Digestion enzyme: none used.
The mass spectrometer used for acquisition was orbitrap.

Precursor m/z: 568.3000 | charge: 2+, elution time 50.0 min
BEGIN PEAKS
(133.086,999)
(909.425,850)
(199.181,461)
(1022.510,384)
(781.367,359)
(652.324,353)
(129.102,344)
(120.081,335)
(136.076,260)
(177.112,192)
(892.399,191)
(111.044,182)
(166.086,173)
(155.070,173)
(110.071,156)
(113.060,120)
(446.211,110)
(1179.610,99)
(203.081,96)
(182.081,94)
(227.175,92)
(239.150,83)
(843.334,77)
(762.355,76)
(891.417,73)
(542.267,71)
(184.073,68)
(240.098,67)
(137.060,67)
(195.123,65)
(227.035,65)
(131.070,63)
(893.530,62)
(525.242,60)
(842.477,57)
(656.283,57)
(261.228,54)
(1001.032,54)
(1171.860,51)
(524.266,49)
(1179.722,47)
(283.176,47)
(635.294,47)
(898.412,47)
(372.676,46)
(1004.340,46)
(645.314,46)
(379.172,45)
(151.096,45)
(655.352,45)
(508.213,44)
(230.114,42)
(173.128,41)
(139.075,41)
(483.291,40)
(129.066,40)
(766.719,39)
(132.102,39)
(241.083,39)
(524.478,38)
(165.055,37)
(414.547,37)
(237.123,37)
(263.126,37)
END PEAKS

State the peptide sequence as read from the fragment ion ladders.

With a charge of 2+, the precursor at m/z 568.3000 amounts to 1134.585 Da as a neutral molecule.

From a start of water plus a proton (19.018), the y ions read from the C-terminal end:
y1 166.086: +147.068 = F
y2 237.123: +71.037 = A
y4 524.266: +287.143 = perhaps M + R, or T + W (order unknown)
y5 652.324: +128.058 = Q
y6 781.367: +129.043 = E
y7 909.425: +128.058 = Q
y8 1022.510: +113.085 = L/I
Last y ion to whole peptide (MH+): 113.08 = L/I

Together the steps give LLQEQ{287.143}AF, with each open stretch written as its mass. Leu and Ile weigh the same, so both are written L.

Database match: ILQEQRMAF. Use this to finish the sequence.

RM accounts for the 287.143 gap (calc. 287.142).
Whole peptide: calculated 1134.586 Da, measured 1134.585.

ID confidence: 0.99
Explained peaks: immonium F (120.081); y1 (166.086); a2 (199.181); b2 (227.175); y2 (237.123); y7-H2O^2+ (446.211); y4 (524.266); internal QEQR (542.267); y5-NH3 (635.294); y5 (652.324); y6 (781.367); y7-H2O (891.417); y7-NH3 (892.399); y7 (909.425); y8 (1022.510)